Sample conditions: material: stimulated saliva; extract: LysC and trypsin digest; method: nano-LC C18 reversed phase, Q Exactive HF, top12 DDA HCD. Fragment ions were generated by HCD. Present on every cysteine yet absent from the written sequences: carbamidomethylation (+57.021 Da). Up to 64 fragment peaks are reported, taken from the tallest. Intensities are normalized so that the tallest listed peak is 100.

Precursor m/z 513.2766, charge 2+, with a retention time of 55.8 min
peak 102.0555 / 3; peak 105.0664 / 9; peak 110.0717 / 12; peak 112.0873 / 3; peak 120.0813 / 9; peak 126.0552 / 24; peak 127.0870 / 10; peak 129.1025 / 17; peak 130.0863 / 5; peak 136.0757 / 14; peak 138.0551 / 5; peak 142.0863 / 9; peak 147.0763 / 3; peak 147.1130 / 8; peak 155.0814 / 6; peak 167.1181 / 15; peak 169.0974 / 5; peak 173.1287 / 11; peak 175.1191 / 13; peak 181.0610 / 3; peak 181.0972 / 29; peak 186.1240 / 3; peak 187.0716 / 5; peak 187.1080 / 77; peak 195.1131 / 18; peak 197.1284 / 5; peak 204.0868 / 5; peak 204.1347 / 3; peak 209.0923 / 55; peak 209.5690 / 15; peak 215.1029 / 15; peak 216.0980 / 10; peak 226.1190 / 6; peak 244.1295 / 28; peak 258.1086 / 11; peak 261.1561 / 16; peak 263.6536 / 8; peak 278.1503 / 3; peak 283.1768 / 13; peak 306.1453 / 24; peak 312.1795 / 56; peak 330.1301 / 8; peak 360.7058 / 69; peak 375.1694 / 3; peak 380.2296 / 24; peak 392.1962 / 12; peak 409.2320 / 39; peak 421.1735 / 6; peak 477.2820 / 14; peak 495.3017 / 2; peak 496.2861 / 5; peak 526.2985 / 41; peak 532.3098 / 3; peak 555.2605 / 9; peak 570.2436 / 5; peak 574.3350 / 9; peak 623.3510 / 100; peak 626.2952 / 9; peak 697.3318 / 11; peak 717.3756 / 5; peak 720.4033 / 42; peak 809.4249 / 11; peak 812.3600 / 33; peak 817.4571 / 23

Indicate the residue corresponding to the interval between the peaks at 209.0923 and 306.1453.
Delta = 97.0530; match: proline (P) (residue mass 97.0528).

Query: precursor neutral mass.
1024.539 Da, where the mass equals 2 times (m/z − 1.00728).

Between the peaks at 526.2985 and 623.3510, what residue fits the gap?
Gap 97.0525: proline (P), residue mass 97.0528.

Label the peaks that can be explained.
int(PG-CO)	127.0870
y1-H2O	129.1025
y1-NH3	130.0863
y1	147.1130
int(PG)	155.0814
int(PP-CO)	167.1181
a2	181.0972
int(PP)	195.1131
b2	209.0923
int(QP)	226.1190
y5++	263.6536
a3	278.1503
b3	306.1453
y6++	312.1795
y7++	360.7058
y8++	409.2320
y5	526.2985
y6	623.3510
y7	720.4033
y8	817.4571

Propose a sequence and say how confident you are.
  [Gln->pyro-Glu]-QPPPPPGQPK (prob. 0.98)